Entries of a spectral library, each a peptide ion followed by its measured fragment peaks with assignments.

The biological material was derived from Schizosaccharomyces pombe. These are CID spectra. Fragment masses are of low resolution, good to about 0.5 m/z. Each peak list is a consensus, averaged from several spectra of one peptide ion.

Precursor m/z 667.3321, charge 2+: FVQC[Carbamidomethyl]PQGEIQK
(219.10 7) a2
(226.10 3)
(247.10 7) b2
(258.20 3) y2-NH3
(275.40 3)
(289.10 5)
(341.10 4)
(355.20 3)
(375.30 13) b3
(388.30 12) y3
(392.00 7)
(400.50 16) y7 2+
(407.20 6)
(429.10 18)
(444.30 3)
(454.60 3)
(517.30 7)
(518.20 4)
(535.40 90) b4 or y9-H2O 2+
(535.90 14)
(544.40 57) y9 2+
(544.90 10)
(554.10 3)
(574.30 22) y5
(575.40 3) y5 M+1
(594.00 4)
(599.00 4)
(614.80 3)
(626.20 6)
(631.60 33)
(632.30 8) b5
(635.80 4)
(636.50 6)
(640.70 10)
(641.80 6)
(644.50 6)
(649.10 33)
(650.20 13)
(654.80 8)
(658.10 22) p-H2O 2+
(658.90 13)
(683.30 5)
(702.30 4) y6
(760.30 6) b6
(761.30 3) b6 M+1
(781.40 3) y7-H2O
(799.40 100) y7
(800.50 27) y7 M+1
(817.30 3) b7
(929.50 3) b8-NH3
(941.40 4) y8-H2O
(942.40 6) y8-NH3
(946.40 10) b8
(947.50 4) b8 M+1
(959.40 75) y8
(960.50 25) y8 M+1
(1059.30 9)
(1060.40 4)
(1070.50 13) y9-NH3
(1071.50 5) y9-NH3 M+1
(1087.50 15) y9
(1088.40 7) y9 M+1
(1187.50 15) b10
(1188.40 8) b10 M+1
Posterior probability: 99%